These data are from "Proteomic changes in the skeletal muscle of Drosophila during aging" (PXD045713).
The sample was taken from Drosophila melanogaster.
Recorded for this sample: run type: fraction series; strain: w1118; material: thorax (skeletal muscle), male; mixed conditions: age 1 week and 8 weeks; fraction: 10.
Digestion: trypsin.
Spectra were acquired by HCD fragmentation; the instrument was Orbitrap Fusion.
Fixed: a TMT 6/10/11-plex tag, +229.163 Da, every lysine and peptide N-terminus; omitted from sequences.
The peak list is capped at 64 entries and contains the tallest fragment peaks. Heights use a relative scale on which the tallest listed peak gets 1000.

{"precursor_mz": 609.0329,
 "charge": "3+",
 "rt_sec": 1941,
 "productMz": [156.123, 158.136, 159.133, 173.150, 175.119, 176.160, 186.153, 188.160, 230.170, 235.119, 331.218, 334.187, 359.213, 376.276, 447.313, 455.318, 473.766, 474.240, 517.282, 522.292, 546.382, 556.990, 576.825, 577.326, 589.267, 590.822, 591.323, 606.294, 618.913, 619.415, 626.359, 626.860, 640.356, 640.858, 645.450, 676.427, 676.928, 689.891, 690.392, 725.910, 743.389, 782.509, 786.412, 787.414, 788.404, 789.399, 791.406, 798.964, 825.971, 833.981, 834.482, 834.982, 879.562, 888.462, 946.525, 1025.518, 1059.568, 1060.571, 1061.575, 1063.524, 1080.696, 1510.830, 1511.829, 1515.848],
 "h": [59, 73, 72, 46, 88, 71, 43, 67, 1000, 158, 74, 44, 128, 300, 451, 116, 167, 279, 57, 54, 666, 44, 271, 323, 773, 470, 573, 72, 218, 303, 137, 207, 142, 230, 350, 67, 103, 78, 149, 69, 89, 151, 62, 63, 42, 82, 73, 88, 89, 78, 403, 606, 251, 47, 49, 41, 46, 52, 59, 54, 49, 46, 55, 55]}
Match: EDDKPHVVAK
Chance of being right: 99%
PTMs: only the fixed ones | Chemical formula: C73[13C]12H140N17[15N]3O23 | Theoretical neutral mass: 1824.0714 Da | Precursor error: +3.0 ppm | Matched intensity: 62% | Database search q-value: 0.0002 | Taxon: Drosophila melanogaster | Stretches of unproven order: none
Fragment ions: 376.28 is y1 | 447.31 is y2 | 546.38 is y3 | 645.45 is y4 | 782.51 is y5 | 879.56 is y6 | 618.91 is y7 2+ | 676.43 is y8 2+ | 359.21 is b1 | 474.24 is b2 | 589.27 is b3 | 946.53 is b4 | 473.77 is b4 2+ | 522.29 is b5 2+ | 590.82 is b6 2+ | 640.36 is b7 2+ | 689.89 is b8 2+ | 331.22 is a1 | 235.12 is internal PH | 334.19 is internal PHV | 455.32 is internal KP | 230.17 is tag ion | 591.32 is b6 2+ isotope | 619.42 is y7 2+ isotope | 676.93 is y8 2+ isotope